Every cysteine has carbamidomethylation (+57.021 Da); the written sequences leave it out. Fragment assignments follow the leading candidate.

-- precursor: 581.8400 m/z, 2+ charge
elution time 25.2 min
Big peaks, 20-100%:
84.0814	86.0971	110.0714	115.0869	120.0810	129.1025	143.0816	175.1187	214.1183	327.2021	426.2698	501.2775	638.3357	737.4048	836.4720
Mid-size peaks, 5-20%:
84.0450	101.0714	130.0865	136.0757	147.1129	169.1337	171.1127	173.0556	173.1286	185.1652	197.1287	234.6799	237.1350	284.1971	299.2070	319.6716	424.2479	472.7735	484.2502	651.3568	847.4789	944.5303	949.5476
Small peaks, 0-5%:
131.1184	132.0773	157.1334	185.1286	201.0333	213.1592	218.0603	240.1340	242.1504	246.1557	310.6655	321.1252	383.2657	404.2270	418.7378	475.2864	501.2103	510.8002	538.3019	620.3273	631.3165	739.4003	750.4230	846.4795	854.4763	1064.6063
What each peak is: 214.1183 (b2), 86.0971 (imm(L/I)), 501.2775 (y5), 327.2021 (b3), 737.4048 (y7), 143.0816 (b1), 638.3357 (y6), 836.4720 (y8), 110.0714 (imm(H)), 115.0869 (a1), 426.2698 (b4), 175.1187 (y1), 319.6716 (y6++), 299.2070 (a3), 284.1971 (internal ALV), 949.5476 (y9), 237.1350 (internal VH), 185.1652 (internal LV-CO), 484.2502 (y5-NH3), 310.6655 (y6-H2O++), 404.2270 (y4), 418.7378 (y8++), 246.1557 (y2), 620.3273 (y6-H2O), 185.1286 (internal AL), 475.2864 (y9++), 510.8002 (y10++), 213.1592 (internal LV), 157.1334 (internal AL-CO), 383.2657 (internal ALVV)
Peptide: [Carbamyl]-VALVVHPGTAR, secure, 99%
Modified residues: carbamylation on the N-terminus; Precursor mass error: +3.1 ppm; Intensity explained: 70%; Bonds covered: 9 of 10; From protein: Syntaxin-4 (STX4, Q12846); Protein's organism: Homo sapiens; Measured neutral mass: 1161.665 Da

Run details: Sample organism: Homo sapiens. Sample conditions: material: lung tissue; clinical group: lung squamous cell carcinoma tumor; method: label-free LC-MS/MS, Q Exactive, basic reversed-phase fractionation; fraction: bRPLC fraction 08. The protein sample was treated with trypsin for digestion. The technique used to fragment the peptides was HCD.